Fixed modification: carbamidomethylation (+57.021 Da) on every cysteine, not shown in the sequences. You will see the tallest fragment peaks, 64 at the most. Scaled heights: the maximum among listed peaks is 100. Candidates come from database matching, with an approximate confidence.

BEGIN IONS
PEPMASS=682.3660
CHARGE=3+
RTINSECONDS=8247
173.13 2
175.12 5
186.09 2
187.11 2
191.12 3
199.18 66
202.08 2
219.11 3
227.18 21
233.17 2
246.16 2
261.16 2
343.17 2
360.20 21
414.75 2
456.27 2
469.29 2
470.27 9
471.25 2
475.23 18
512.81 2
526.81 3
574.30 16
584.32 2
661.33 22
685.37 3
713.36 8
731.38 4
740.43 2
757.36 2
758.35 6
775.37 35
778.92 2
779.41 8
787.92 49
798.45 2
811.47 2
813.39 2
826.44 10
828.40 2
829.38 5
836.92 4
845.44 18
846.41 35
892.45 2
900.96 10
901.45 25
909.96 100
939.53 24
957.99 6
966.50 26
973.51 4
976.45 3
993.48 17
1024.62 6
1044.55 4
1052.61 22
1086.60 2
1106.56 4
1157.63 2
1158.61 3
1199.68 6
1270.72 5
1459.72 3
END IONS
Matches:
1) IIEDLRAQIFANSVDNAR (almost certain, 99%)
Modifications: none
Chemical formula: C88H145N27O29
Error: +2.9 ppm
Matched intensity: 92%
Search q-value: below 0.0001
Protein: Keratin, type I cytoskeletal 18 (Krt18, P05784)
Position in protein: 125-142
Protein's organism: Mus musculus
Precursor neutral mass: 2044.076 Da
Order taken from the database: none
Fragment ions: {"909.96": "y16²⁺", "199.18": "a2", "787.92": "y14²⁺", "846.41": "y8", "775.37": "y7", "966.50": "y17²⁺", "901.45": "y16-NH3²⁺", "939.53": "b8", "1052.61": "b9", "661.33": "y6", "227.18": "b2", "360.20": "y3", "845.44": "y15²⁺", "475.23": "y4", "993.48": "y9", "574.30": "y5", "900.96": "y16-H2O²⁺", "470.27": "b8²⁺", "779.41": "y14-NH3²⁺", "957.99": "y17-NH3²⁺", "758.35": "y7-NH3", "1199.68": "b10", "1024.62": "a9", "829.38": "y8-NH3", "175.12": "y1", "1270.72": "b11", "731.38": "y13²⁺", "836.92": "y15-NH3²⁺", "1106.56": "y10", "526.81": "b9²⁺", "976.45": "y9-NH3", "191.12": "internal FA-CO", "219.11": "internal FA", "187.11": "internal SV", "469.29": "internal LRAQ", "828.40": "y8-H2O", "202.08": "internal NS", "233.17": "internal IF-CO", "740.43": "b6", "186.09": "internal AN", "246.16": "y2", "343.17": "y3-NH3", "261.16": "internal IF", "811.47": "b7", "778.92": "y14-H2O²⁺", "757.36": "y7-H2O", "471.25": "b4"}

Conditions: Source organism: Mus musculus. The sample: material: primary hepatocytes; genotype: liver-specific Cluh knockout. The peptides result from digestion with trypsin. MS/MS on Q Exactive, fragmentation by HCD.